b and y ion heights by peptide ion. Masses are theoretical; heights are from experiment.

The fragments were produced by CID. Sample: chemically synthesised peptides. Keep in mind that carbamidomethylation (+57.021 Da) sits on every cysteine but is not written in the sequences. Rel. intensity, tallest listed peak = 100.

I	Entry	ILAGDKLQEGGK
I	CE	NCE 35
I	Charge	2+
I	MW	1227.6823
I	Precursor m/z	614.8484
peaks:
204.134; 1 y2+
227.175; 9 b2+
261.156; 9 y3+
298.213; 2 b3+
316.174; 1 y6++
355.234; 1 b4+
356.224; 1 b7++
380.222; 2 y7++
390.198; 5 y4+
420.253; 1 b8++
437.735; 1 y8++
466.246; 7 y9++
470.261; 5 b5+
501.764; 100 y10++
513.285; 1 b10++
518.257; 5 y5+
558.306; 48 y11++
598.356; 4 b6+
631.341; 12 y6+
711.440; 5 b7+
759.436; 14 y7+
839.499; 5 b8+
874.463; 7 y8+
931.484; 21 y9+
968.541; 11 b9+
1002.521; 51 y10+
1025.563; 2 b10+
1082.584; 3 b11+
1115.605; 2 y11+

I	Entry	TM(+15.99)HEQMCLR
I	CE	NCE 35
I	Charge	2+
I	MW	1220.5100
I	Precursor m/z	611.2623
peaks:
175.119; 1 y1+
249.090; 2 b2+
258.100; 1 b4++
288.203; 1 y2+
290.141; 1 y4++
322.129; 3 b5++
354.170; 1 y5++
386.149; 3 b3+
418.691; 1 y6++
448.234; 6 y3+
487.221; 64 y7++
515.192; 7 b4+
524.206; 3 b8++
560.738; 4 y8++
579.274; 100 y4+
643.250; 4 b5+
707.333; 14 y5+
774.291; 3 b6+
836.375; 14 y6+
934.322; 1 b7+
973.434; 21 y7+
1047.406; 3 b8+

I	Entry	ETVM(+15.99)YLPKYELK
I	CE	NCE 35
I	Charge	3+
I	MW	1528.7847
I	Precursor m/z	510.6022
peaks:
147.113; 1 y1+
195.123; 1 y3++
231.098; 1 b2+
260.197; 12 y2+
276.655; 1 y4++
330.166; 1 b3+
340.703; 3 y5++
389.229; 41 y6++
389.239; 41 y3+
445.771; 76 y7++
477.201; 1 b4+
489.752; 2 b8++
527.303; 94 y8++
552.303; 2 y4+
571.284; 1 b9++
600.820; 100 y9++
635.805; 2 b10++
640.265; 1 b5+
650.354; 24 y10++
680.398; 1 y5+
700.878; 1 y11++
753.349; 1 b6+
777.451; 2 y6+
850.401; 1 b7+
890.535; 1 y7+
1053.598; 1 y8+
1200.633; 1 y9+

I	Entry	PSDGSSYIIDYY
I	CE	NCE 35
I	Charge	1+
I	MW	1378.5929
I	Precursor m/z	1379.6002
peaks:
444.173; 6 b5+
460.171; 1 y3+
531.205; 3 b6+
573.255; 1 y4+
686.340; 2 y5+
694.268; 22 b7+
807.352; 52 b8+
849.403; 3 y6+
920.436; 59 b9+
936.435; 6 y7+
1023.467; 1 y8+
1035.463; 100 b10+
1080.488; 2 y9+
1195.515; 1 y10+
1198.526; 90 b11+
1282.547; 1 y11+

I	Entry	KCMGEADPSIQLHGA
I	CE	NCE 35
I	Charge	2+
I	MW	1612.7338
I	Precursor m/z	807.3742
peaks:
284.135; 7 y3+
289.133; 2 b2+
363.201; 1 y7++
397.219; 5 y4+
420.173; 2 b3+
469.241; 1 y9++
477.195; 1 b4+
504.759; 1 y10++
525.278; 6 y5+
545.239; 1 b10++
569.280; 1 y11++
606.237; 6 b5+
609.268; 2 b11++
638.362; 4 y6+
663.311; 1 y13++
665.810; 5 b12++
677.275; 13 b6+
725.394; 6 y7+
734.340; 52 b13++
743.327; 24 y14++
762.850; 43 b14++
792.302; 97 b7+
822.447; 100 y8+
889.354; 1 b8+
937.474; 11 y9+
976.386; 3 b9+
1008.511; 12 y10+
1089.470; 13 b10+
1137.553; 3 y11+
1194.575; 9 y12+
1217.529; 9 b11+
1325.615; 8 y13+
1330.613; 24 b12+
1485.646; 7 y14+

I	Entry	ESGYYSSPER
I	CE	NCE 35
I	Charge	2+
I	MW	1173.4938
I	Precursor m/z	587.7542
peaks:
175.119; 2 y1+
217.082; 2 b2+
274.103; 2 b3+
288.143; 1 y5++
304.162; 1 y2+
369.674; 1 y6++
401.214; 56 y3+
437.167; 7 b4+
451.206; 2 y7++
479.717; 3 y8++
488.246; 54 y4+
523.233; 2 y9++
575.278; 100 y5+
600.230; 6 b5+
687.262; 4 b6+
738.342; 98 y6+
774.294; 4 b7+
871.347; 1 b8+
901.405; 3 y7+
958.427; 10 y8+
1000.389; 2 b9+
1045.458; 1 y9+

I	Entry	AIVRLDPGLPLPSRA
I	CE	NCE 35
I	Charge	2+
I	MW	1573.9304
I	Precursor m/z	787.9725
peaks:
246.156; 1 y2+
284.197; 1 b3+
333.188; 1 y3+
377.235; 1 y7++
383.235; 3 b7++
430.241; 2 y4+
440.298; 2 b4+
454.272; 1 y9++
468.287; 2 b9++
543.325; 3 y5+
553.382; 2 b5+
568.327; 1 y11++
573.356; 2 b11++
640.378; 6 y6+
646.378; 2 y12++
665.398; 2 b13++
668.409; 93 b6+
743.449; 25 b14++
752.454; 15 y14++
753.462; 5 y7+
765.462; 18 b7+
810.483; 1 y8+
822.483; 1 b8+
907.536; 100 y9+
935.567; 3 b9+
1022.563; 2 y10+
1032.620; 1 b10+
1135.647; 1 y11+
1145.704; 3 b11+
1242.757; 1 b12+
1291.748; 1 y12+
1329.789; 1 b13+
1390.817; 1 y13+
1503.901; 1 y14+